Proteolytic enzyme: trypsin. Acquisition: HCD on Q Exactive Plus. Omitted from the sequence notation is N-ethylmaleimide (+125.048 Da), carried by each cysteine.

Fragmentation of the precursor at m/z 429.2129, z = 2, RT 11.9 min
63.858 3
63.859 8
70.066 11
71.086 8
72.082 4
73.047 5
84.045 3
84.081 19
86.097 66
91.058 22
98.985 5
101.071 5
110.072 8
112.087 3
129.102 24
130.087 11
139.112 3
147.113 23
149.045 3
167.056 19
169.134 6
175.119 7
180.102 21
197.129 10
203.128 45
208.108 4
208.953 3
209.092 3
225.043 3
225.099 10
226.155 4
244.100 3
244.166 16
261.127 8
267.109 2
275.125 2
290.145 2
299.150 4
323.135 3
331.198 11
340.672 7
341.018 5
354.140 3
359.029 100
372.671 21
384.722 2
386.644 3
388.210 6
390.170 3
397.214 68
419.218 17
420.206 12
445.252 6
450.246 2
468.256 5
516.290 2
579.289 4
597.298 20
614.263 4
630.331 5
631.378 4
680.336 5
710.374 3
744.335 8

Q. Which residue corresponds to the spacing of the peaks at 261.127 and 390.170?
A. The match is glutamate (E): gap 129.043, residue mass 129.043.

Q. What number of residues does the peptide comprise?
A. Residue count: 7.

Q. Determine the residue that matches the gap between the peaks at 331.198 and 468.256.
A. The step is 137.058; histidine (H) has residue mass 137.059 and matches it.

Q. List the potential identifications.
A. LM(+15.99)EHSPK, very high

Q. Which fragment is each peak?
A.
397.21  prec-CH4SO²⁺
86.10  immonium L/I
129.10  y1-H2O
147.11  y1
372.67  y6²⁺
597.30  y5
84.08  immonium K-NH3
244.17  y2
420.21  prec-H2O²⁺
70.07  immonium P
130.09  y1-NH3
331.20  y3
197.13  b2-CH4SO
261.13  b2
744.34  y6
110.07  immonium H
340.67  y6-CH4SO²⁺
468.26  y4
680.34  y6-CH4SO
614.26  b5
226.16  y2-H2O
299.15  y5²⁺
579.29  y5-H2O
354.14  int EHS
84.05  immonium E-H2O
390.17  b3
290.15  y5-H2O²⁺
450.25  y4-H2O

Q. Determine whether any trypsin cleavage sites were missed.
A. No missed cleavages.

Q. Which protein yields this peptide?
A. Secretory 24CD, isoform C (Sec24CD, M9PC99), residues 959 to 965.